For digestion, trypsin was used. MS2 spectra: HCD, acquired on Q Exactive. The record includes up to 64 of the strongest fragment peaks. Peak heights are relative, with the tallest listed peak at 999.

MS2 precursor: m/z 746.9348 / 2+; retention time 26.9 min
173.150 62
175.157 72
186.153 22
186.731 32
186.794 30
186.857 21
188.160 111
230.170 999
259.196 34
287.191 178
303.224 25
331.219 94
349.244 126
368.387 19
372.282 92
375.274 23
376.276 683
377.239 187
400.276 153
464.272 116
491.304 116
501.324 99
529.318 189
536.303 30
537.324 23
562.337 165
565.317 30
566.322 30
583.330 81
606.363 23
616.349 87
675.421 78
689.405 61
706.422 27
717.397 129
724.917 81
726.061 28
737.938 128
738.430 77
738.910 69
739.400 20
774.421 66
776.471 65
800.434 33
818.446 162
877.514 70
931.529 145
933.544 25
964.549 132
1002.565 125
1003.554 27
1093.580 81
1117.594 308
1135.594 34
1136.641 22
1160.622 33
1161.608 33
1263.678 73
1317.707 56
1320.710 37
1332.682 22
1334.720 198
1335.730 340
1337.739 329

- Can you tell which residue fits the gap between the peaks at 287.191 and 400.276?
  The two peaks differ by 113.085; this matches leucine or isoleucine (L/I), residue mass 113.084.

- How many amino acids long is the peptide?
  Peptide length = 10 residues.

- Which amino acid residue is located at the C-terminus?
  Lysine (K)

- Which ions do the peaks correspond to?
  376.276 is y1, 491.304 is y2, 562.337 is y3, 675.421 is y4, 776.471 is y5, 877.514 is y6, 964.549 is y7, 1093.580 is y8, 287.191 is b1, 400.276 is b2, 529.318 is b3, 616.349 is b4, 717.397 is b5, 818.446 is b6, 931.529 is b7, 1002.565 is b8, 1117.594 is b9, 800.434 is b6-H2O, 259.196 is a1, 372.282 is a2, 501.324 is a3, 689.405 is a5, 230.170 is intact tag

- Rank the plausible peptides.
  {"(+229.16)-GLESTTLADK(+229.16)": "near certain"}

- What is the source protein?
  Cysteine and glycine-rich protein 1 (CSRP1, P21291), residues 152 to 161.